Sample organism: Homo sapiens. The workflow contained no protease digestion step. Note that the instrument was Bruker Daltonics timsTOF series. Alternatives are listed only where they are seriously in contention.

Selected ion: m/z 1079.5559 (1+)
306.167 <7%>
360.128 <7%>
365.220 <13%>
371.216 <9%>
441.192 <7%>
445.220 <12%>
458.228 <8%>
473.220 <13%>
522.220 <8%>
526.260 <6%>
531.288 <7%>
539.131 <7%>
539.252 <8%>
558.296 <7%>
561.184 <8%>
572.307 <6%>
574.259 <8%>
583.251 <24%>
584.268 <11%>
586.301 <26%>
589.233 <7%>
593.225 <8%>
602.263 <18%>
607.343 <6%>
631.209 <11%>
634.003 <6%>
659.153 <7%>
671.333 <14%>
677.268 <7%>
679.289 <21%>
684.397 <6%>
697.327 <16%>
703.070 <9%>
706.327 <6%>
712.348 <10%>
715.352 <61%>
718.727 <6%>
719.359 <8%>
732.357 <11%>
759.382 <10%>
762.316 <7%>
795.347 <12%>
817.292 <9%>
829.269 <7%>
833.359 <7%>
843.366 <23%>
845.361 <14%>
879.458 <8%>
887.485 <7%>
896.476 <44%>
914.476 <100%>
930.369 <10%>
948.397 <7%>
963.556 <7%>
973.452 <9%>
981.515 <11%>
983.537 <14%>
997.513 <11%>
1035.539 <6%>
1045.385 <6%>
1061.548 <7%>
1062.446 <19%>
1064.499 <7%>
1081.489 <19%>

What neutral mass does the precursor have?
The expression (m/z − 1.00728) × 1 evaluates to 1078.549 Da.

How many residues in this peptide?
It has 9 residues.

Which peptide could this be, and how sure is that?
TEEILEKAF
Confidence in the match: very strong

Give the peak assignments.
365.22 → y3
607.34 → y5
360.13 → b3
473.22 → b4
586.30 → b5
715.35 → b6
914.48 → b8
697.33 → b6-H2O
896.48 → b8-H2O
445.22 → a4
1061.55 → parent-H2O

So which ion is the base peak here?
At m/z 914.476: b8, corresponding to the first 8 residues (TEEILEKA), charge 1+.

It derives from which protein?
Heterogeneous nuclear ribonucleoprotein Q (SYNCRIP, O60506), residues 350 to 358.

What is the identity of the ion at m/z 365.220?
The ion observed at m/z 365.220 is y3. It represents the last 3 residues (KAF), charge 1+.

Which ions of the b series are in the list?
b3, b4, b5, b6 and b8.